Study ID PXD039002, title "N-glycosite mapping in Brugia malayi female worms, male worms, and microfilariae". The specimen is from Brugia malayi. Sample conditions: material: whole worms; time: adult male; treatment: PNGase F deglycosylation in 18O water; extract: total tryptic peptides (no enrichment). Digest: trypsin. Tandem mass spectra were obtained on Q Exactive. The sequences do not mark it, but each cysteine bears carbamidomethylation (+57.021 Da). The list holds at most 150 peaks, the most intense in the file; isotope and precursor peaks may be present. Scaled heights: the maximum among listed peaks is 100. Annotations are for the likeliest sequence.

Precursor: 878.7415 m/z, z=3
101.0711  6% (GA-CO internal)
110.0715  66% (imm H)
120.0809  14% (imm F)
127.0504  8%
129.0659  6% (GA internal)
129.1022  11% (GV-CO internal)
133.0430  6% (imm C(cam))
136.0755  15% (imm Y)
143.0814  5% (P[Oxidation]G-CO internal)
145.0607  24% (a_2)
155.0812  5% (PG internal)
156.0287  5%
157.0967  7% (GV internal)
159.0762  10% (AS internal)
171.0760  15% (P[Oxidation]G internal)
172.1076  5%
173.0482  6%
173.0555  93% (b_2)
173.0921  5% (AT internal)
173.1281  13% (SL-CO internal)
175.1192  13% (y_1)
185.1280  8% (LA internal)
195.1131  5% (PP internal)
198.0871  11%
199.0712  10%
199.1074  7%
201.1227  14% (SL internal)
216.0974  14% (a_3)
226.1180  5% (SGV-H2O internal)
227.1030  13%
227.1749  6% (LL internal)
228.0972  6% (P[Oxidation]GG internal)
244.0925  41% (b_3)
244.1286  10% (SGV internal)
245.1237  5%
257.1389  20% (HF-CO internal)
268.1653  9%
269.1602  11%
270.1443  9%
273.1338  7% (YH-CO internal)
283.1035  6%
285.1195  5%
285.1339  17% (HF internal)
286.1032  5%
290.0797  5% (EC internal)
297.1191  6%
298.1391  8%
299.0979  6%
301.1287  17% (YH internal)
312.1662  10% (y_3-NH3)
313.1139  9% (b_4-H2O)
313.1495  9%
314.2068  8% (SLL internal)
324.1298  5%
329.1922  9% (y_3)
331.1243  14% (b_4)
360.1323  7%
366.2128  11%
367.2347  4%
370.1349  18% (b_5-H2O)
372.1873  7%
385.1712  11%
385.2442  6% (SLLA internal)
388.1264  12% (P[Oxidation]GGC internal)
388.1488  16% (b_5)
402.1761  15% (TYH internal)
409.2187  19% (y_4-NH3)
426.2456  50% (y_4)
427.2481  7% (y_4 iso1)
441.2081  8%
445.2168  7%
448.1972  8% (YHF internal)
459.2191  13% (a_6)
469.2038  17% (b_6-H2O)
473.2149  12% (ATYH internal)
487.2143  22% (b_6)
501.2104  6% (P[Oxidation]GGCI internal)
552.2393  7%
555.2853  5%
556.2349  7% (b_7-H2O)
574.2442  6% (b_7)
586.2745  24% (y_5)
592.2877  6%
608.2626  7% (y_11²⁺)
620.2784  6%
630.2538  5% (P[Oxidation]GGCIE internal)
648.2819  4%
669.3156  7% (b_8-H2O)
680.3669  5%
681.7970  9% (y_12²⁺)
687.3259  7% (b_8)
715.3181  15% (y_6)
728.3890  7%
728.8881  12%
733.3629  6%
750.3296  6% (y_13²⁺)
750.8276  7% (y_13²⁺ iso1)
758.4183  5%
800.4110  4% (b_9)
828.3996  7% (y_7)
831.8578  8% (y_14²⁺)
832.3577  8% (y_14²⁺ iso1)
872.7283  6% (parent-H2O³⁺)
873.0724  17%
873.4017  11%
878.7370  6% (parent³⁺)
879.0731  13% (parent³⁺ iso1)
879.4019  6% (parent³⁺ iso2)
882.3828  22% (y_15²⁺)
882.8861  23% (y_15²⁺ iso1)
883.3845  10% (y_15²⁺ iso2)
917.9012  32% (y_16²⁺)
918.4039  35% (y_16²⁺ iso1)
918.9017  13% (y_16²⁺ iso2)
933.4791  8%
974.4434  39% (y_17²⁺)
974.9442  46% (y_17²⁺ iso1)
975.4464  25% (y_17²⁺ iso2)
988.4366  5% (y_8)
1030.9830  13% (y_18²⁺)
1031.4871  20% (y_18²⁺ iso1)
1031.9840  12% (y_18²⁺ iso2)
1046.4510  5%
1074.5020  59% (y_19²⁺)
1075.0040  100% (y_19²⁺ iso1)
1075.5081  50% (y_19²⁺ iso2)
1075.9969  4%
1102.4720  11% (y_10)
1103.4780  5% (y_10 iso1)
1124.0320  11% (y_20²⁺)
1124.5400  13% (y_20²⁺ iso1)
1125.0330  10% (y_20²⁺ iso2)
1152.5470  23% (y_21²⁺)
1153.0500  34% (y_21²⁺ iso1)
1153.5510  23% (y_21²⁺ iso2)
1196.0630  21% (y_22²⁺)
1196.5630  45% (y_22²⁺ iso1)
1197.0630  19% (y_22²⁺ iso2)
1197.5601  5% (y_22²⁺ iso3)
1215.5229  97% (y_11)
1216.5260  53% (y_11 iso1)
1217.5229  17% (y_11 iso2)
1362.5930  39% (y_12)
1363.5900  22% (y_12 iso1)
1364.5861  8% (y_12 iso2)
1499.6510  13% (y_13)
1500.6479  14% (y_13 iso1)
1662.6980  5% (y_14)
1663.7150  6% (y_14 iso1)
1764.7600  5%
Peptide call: DGASGVSLLATYHFP[Oxidation]GGCIECPPGR, 0.90
Modified residues: oxidation on P15
Intensity explained: 86%
Bonds covered: 21 of 24
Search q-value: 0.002
Source protein: Bm9021 (Bm1_13015, A0A0J9XNX4)
Protein positions: 123-147
Taxon: Brugia malayi
Measured neutral mass: 2633.203 Da